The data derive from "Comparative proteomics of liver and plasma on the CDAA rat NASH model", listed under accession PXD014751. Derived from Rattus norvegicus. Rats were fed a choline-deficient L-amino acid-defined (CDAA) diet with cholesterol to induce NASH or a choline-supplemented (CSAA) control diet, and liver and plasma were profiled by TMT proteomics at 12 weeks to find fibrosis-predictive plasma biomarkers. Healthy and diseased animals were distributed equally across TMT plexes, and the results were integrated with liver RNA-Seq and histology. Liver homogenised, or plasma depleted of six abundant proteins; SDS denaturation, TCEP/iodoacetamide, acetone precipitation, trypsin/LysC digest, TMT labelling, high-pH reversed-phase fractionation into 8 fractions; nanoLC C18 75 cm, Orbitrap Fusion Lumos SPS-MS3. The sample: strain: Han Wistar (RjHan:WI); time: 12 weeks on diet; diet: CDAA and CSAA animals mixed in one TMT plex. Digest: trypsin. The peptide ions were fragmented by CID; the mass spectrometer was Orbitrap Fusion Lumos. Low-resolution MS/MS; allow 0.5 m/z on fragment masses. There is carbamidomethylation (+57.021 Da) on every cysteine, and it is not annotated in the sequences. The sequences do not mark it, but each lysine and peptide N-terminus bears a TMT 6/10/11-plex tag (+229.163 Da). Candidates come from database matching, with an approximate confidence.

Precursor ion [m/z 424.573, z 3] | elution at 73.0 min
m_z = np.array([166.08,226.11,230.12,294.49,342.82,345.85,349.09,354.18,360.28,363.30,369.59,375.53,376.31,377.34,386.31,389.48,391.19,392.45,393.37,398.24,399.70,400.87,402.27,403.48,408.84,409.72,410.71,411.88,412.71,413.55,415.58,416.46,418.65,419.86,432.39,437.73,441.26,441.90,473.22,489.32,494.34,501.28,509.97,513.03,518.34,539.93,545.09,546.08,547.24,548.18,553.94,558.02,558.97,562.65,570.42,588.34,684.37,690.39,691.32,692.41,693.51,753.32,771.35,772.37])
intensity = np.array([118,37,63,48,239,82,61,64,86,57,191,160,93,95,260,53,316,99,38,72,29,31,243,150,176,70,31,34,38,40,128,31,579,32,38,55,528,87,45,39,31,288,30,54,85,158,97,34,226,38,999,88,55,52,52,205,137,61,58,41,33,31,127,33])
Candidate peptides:
1) TAVSHRPGAF (confidence 0.99)
Chemical formula: C54[13C]4H91N16[15N]O15; Intensity explained: 62%; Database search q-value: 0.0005; Organism: Rattus norvegicus
Peak assignments: y1 = 166.08 | y6 2+ = 342.82 | b5 2+ = 363.30 | b9 3+ = 369.59 | y7-H2O 2+ = 377.34 | y7 2+ = 386.31 | y4 = 391.19 | b2 = 402.27 | precursor-H2O 3+ = 418.65 | b6 2+ = 441.26 | b3 = 501.28 | b8 2+ = 518.34 | y5 = 547.24 | y5 isotope = 548.18 | b9 2+ = 553.94 | b4 = 588.34 | y6 = 684.37 | y7 = 771.35 | y7 isotope = 772.37